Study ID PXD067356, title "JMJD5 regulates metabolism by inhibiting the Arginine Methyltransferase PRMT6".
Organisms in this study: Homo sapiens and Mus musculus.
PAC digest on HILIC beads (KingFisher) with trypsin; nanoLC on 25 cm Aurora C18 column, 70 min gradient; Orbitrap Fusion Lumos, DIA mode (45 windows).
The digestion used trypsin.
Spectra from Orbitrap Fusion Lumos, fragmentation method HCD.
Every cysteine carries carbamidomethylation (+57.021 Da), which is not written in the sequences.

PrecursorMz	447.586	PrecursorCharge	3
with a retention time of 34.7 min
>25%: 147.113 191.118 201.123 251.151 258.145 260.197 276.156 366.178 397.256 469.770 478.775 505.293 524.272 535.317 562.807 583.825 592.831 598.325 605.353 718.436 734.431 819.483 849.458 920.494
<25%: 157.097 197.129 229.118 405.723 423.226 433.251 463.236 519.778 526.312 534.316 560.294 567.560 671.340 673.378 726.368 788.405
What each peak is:
y10++: 592.831
y8++: 478.775
y7+: 819.483
y8-H2O++: 469.770
internal IH: 251.151
y1+: 147.113
y3+: 397.256
y9++: 535.317
y5+: 605.353
y10-H2O++: 583.825
internal DIH: 366.178
y6+: 718.436
internal DI-CO: 201.123
y2+: 260.197
b1+: 157.097
internal DI: 229.118
y4+: 534.316
y9-H2O++: 526.312
Peptide: (+43.01)-LDIHTLAHHLK
Estimated confidence: 0.85
Monoisotopic mass: 1339.7361 Da; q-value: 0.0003; Observed mass: 1339.736 Da; Stretches of unproven order: none